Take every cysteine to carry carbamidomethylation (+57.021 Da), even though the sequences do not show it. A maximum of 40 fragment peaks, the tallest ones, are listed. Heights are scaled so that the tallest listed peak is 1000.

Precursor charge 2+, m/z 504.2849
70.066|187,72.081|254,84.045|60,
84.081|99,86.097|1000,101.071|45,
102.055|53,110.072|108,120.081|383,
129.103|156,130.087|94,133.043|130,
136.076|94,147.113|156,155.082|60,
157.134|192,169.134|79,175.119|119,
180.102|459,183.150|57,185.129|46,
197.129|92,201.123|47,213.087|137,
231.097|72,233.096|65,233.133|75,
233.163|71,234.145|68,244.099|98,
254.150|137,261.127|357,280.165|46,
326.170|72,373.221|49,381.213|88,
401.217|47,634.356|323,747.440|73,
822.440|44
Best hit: IM[+15.9949]IPGVFSK
Confidence: 0.99
Calculated monoisotopic mass: 1006.5521 Da; Share of listed intensity explained: 63%; Backbone bonds with an ion: 5 of 8; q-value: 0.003; Protein: ABC transporter domain-containing protein (pmp-4, O45730); Organism: Caenorhabditis elegans; Stretches of unproven order: I1-M2, P4-V6
Fragment assignments:
86.097,L/I immonium
120.081,F immonium
261.127,b2
634.356,y6
72.081,V immonium
70.066,P immonium
129.103,y1-H2O
147.113,y1
254.150,int(PGV)
84.081,K-NH3 immonium
130.087,y1-NH3
197.129,b2-CH4SO
381.213,y3
233.133,a2
747.440,y7
234.145,y2
155.082,int(PG)
401.217,int(PGVF)

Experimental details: The study's record names Caenorhabditis elegans and Homo sapiens. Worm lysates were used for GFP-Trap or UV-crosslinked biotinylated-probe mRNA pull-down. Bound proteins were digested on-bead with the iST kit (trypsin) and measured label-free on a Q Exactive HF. Digest: trypsin. The fragmentation method was HCD, and the measurements were made on Q Exactive HF.